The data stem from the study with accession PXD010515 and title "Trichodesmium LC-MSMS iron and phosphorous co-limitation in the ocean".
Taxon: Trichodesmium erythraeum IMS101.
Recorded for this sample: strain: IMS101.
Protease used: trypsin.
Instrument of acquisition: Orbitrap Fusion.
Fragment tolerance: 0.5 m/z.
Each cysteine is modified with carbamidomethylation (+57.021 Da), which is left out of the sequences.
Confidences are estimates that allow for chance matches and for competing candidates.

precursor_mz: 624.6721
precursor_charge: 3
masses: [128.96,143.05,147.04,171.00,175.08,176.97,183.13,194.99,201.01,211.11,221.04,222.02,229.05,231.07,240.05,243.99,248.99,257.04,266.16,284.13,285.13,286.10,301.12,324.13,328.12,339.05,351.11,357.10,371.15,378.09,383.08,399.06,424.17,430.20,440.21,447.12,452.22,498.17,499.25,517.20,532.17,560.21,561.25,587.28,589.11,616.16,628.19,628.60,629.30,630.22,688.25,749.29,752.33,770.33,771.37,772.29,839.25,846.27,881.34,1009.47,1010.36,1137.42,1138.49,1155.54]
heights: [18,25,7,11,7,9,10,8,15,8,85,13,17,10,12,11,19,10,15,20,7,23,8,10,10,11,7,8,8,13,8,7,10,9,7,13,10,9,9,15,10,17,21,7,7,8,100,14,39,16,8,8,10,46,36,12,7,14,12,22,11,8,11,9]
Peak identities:
147.04: y1 +K
284.13: y2 +H
447.12: y3 +Y
560.21: y4 +L
770.33: y6 +PI
248.99: b2 +TF
378.09: b3 +E
846.27: b8
424.17: b8 2+
128.96: y1-H2O
752.33: y6-H2O
881.34: y7-NH3
1009.47: y8-NH3
1137.42: y9-NH3
231.07: b2-H2O
587.28: b6-H2O
221.04: a2
1010.36: y8-NH3 M+1
Likeliest peptide: TFEVAGIQQQPILYHK 99%
Modifications: none
Molecular formula: C87H134N22O24
Calculated mass: 1870.9941 Da
Mass error: +0.2 ppm
Explained intensity: 35%
Cleavages seen: 8 of 15
Taxon: Trichodesmium erythraeum
Precursor neutral mass: 1870.994 Da